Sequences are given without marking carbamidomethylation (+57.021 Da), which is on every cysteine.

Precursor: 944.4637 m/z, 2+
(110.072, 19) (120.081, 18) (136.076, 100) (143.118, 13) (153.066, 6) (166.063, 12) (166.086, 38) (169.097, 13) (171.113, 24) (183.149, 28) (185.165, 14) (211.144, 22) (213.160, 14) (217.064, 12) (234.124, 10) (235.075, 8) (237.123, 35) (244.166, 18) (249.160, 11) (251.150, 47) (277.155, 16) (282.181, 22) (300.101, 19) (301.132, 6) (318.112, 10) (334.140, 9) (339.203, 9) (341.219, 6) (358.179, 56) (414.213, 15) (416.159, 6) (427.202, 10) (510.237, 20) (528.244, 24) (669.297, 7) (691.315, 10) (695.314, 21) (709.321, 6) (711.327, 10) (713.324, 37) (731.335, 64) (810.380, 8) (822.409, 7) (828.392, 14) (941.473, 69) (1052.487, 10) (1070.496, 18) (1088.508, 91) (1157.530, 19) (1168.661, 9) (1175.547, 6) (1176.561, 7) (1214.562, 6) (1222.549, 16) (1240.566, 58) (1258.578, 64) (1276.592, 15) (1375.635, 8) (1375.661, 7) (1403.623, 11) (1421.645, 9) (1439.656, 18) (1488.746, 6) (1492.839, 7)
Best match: IHYDTTPIM[Oxidation]STYLVAF, 99%
Mods: oxidation on M9; Formula: C88H130N18O26S; Calculated mass: 1886.9124 Da; Matched intensity: 73%; Backbone bonds with an ion: 11 of 15; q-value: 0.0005; Observed mass: 1886.913 Da; Peptide ends: one end was not made by the enzyme
Assignments:
(110.072, 19)[immonium H] (120.081, 18)[immonium F] (136.076, 100)[immonium Y] (143.118, 13)[internal VA-28] (153.066, 6)[none] (166.063, 12)[none] (166.086, 38)[y(1)] (169.097, 13)[none] (171.113, 24)[internal VA] (183.149, 28)[internal PI-28] (185.165, 14)[internal LV-28] (211.144, 22)[internal PI] (213.160, 14)[internal LV] (217.064, 12)[internal M[Oxidation]S-18] (234.124, 10)[none] (235.075, 8)[internal M[Oxidation]S] (237.123, 35)[y(2)] (244.166, 18)[none] (249.160, 11)[internal YL-28] (251.150, 47)[b(2)] (277.155, 16)[internal YL] (282.181, 22)[none] (300.101, 19)[none] (301.132, 6)[internal HY] (318.112, 10)[none] (334.140, 9)[none] (339.203, 9)[none] (341.219, 6)[none] (358.179, 56)[internal PIM[Oxidation]] (414.213, 15)[b(3)] (416.159, 6)[internal HYD] (427.202, 10)[none] (510.237, 20)[none] (528.244, 24)[none] (669.297, 7)[none] (691.315, 10)[none] (695.314, 21)[none] (709.321, 6)[internal PIM[Oxidation]STY] (711.327, 10)[b(12)-18^2] (713.324, 37)[b(6)-18] (731.335, 64)[b(6)] (810.380, 8)[b(7)-18] (822.409, 7)[none] (828.392, 14)[b(7)] (941.473, 69)[b(8)] (1052.487, 10)[none] (1070.496, 18)[b(9)-18] (1088.508, 91)[b(9)] (1157.530, 19)[b(10)-18] (1168.661, 9)[none] (1175.547, 6)[b(10)] (1176.561, 7)[b(10) iso1] (1214.562, 6)[none] (1222.549, 16)[none] (1240.566, 58)[none] (1258.578, 64)[b(11)-18] (1276.592, 15)[b(11)] (1375.635, 8)[none] (1375.661, 7)[b(12)-64] (1403.623, 11)[none] (1421.645, 9)[b(12)-18] (1439.656, 18)[b(12)] (1488.746, 6)[b(13)-64] (1492.839, 7)[none]

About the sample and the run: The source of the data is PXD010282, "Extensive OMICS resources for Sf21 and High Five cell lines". Species in the dataset: Spodoptera frugiperda and Trichoplusia ni. Conditions of this sample: strain: Sf21; material: cells; extract: tryptic peptides, high pH reversed-phase prefractionated; method: MaxQuant Andromeda peak list, HCD FTMS. The peptides come from proteins digested with trypsin. Peaks come from MaxQuant's processed lists, in which most multiply charged fragments are given as 1+.